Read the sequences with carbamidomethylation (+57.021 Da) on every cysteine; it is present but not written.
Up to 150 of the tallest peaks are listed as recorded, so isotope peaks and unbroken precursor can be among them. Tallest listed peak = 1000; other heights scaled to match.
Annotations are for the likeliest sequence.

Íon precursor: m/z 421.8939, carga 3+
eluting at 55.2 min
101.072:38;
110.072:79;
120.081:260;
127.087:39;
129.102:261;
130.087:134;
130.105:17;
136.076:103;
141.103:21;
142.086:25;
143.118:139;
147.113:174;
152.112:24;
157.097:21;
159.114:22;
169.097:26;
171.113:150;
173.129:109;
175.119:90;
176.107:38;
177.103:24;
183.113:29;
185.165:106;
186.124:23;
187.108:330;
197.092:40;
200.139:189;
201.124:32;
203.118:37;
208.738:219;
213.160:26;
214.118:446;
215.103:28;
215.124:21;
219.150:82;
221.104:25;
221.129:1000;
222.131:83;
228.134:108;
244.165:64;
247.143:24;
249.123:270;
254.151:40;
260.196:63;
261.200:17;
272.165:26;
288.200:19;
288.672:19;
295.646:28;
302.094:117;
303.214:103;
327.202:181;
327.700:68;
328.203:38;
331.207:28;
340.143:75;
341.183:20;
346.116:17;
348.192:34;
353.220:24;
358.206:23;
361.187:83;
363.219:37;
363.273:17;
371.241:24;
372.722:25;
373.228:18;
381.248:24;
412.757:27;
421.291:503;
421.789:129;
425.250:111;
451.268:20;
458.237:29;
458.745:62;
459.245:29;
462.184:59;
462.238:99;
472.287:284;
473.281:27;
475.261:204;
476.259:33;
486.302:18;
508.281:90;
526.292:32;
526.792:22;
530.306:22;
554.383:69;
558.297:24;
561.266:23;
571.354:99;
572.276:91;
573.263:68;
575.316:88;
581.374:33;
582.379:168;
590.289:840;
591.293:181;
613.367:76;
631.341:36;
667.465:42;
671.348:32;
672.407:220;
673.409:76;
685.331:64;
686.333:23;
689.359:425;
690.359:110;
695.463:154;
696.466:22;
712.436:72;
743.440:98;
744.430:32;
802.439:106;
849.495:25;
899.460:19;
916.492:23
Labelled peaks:
147.113  y1
303.214  y2
152.112  y2++
475.261  y4
590.289  y5
295.646  y5++
689.359  y6
802.439  y7
916.492  y8
458.745  y8++
508.281  y9++
249.123  b2
348.192  b3
462.238  b4
575.316  b5
129.102  y1-H2O
130.087  y1-NH3
458.237  y4-NH3
572.276  y5-H2O
573.263  y5-NH3
671.348  y6-H2O
899.460  y8-NH3
558.297  b5-NH3
221.129  a2
185.165  internal-IV-CO
186.124  internal-VN-CO
187.108  internal-VN(deam)-CO
200.139  internal-NI-CO
213.160  internal-IV
214.118  internal-VN
215.103  internal-VN(deam)
219.150  internal-FV-CO
228.134  internal-NI
247.143  internal-FV
327.202  internal-VNI
361.187  internal-FVN
120.081  imm F
130.105  y1-H2O isotope
215.124  internal-VN isotope
222.131  a2 isotope
328.203  internal-VNI isotope
459.245  y8++ isotope
591.293  y5 isotope
690.359  y6 isotope
First choice: TFVNIVN(deam)GDRK (99%)
Modified residues: deamidation on N7
Intensity explained: 58%
Backbone bonds with an ion: 8 of 10
Protein: Carbohydrate kinase PfkB domain-containing protein (BSQ49_12375, A0A3Q8CAV6)
Organism: Liquorilactobacillus hordei
Measured neutral mass: 1262.660 Da

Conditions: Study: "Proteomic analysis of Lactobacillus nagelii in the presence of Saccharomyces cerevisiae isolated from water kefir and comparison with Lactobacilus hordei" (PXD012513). Experimental condition: organism: Liquorilactobacillus hordei; strain: TMW 1.1822; material: whole culture cells; treatment: none (single culture); time: 10 hour; medium: water kefir medium. The digesting enzyme was trypsin. Peptides were fragmented with HCD and the spectra were recorded on Q Exactive HF.